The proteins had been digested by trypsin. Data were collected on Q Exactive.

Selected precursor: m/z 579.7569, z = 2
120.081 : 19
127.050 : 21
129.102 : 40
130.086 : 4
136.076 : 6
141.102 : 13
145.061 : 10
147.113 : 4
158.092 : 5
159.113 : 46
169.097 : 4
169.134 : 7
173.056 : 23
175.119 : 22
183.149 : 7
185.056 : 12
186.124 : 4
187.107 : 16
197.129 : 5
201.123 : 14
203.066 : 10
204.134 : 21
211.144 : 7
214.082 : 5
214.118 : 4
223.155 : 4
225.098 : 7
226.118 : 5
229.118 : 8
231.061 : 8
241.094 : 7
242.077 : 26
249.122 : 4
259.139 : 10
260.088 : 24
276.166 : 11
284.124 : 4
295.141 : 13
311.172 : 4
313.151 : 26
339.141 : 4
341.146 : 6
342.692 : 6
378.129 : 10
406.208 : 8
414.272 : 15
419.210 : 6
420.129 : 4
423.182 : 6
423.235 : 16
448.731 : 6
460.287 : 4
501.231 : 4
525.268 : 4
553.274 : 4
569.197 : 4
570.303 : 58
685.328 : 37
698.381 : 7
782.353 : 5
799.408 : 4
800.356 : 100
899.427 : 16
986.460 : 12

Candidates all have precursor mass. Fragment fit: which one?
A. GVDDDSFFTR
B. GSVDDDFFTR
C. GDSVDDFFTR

C, peptide GDSVDDFFTR. Match counts for b and y ions: 4 for A, 7 for B and 10 for C.

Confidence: firm, 99%
Fragment matches: 800.356 -> y6; 570.303 -> y4; 159.113 -> int(SV-28); 685.328 -> y5; 242.077 -> b3-18; 260.088 -> b3; 173.056 -> b2; 175.119 -> y1; 120.081 -> F immonium; 187.107 -> int(SV); 899.427 -> y7; 423.235 -> y3; 986.460 -> y8; 185.056 -> int(DS-18); 276.166 -> y2; 203.066 -> int(DS); 145.061 -> a2; 259.139 -> y2-17; 378.129 -> int(DDF); 406.208 -> y3-17; 231.061 -> int(DD); 341.146 -> b4-18; 158.092 -> y1-17; 782.353 -> y6-18; 169.097 -> int(SV-18); 249.122 -> int(FT); 553.274 -> y4-17